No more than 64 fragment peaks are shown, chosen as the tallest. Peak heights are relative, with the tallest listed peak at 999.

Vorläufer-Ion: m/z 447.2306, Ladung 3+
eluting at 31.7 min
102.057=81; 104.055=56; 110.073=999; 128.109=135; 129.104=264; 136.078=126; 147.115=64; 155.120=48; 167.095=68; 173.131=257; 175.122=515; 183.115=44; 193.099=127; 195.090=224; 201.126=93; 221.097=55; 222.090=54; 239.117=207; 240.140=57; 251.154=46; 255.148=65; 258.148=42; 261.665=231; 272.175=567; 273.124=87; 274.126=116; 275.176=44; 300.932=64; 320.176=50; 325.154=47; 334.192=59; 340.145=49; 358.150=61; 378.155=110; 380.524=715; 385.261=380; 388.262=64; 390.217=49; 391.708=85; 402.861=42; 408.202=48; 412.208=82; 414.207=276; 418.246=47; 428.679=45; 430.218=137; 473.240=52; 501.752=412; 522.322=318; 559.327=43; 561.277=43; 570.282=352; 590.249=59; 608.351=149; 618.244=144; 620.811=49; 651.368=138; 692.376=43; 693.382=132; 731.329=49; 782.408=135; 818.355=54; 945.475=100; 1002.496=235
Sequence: VTHGYMEHLPR (99%)
Molecular formula: C59H90N18O16S; Calculated mass: 1338.6503 Da; Intensity explained: 75%; Backbone bonds with an ion: 10 of 10; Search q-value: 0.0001; Protein's organism: Brochothrix thermosphacta; Precursor neutral mass: 1338.670 Da; Residues whose order the peaks leave open: none
Fragment assignments:
| m/z | ion |
|---|---|
| 175.122 | y1 |
| 272.175 | y2 |
| 385.261 | y3 |
| 522.322 | y4 |
| 261.665 | y4(2+) |
| 651.368 | y5 |
| 782.408 | y6 |
| 391.708 | y6(2+) |
| 945.475 | y7 |
| 473.240 | y7(2+) |
| 1002.496 | y8 |
| 501.752 | y8(2+) |
| 570.282 | y9(2+) |
| 380.524 | y9(3+) |
| 620.811 | y10(2+) |
| 414.207 | y10(3+) |
| 201.126 | b2 |
| 818.355 | b7 |
| 255.148 | y2-NH3 |
| 561.277 | y9-H2O(2+) |
| 183.115 | b2-H2O |
| 320.176 | b3-H2O |
| 173.131 | a2 |
| 167.095 | int. HG-CO |
| 193.099 | int. GY-CO |
| 195.090 | int. HG |
| 221.097 | int. GY |
| 239.117 | int. TH |
| 251.154 | int. HL |
| 102.057 | immonium E |
| 104.055 | immonium M |
| 110.073 | immonium H |
| 136.078 | immonium Y |

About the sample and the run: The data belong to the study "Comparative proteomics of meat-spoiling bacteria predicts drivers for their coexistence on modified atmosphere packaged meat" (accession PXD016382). Sample details: material: bacterial cells; medium: meat simulation medium; time: exponential growth phase. The protease here was trypsin. These are HCD spectra acquired on Q Exactive HF-X.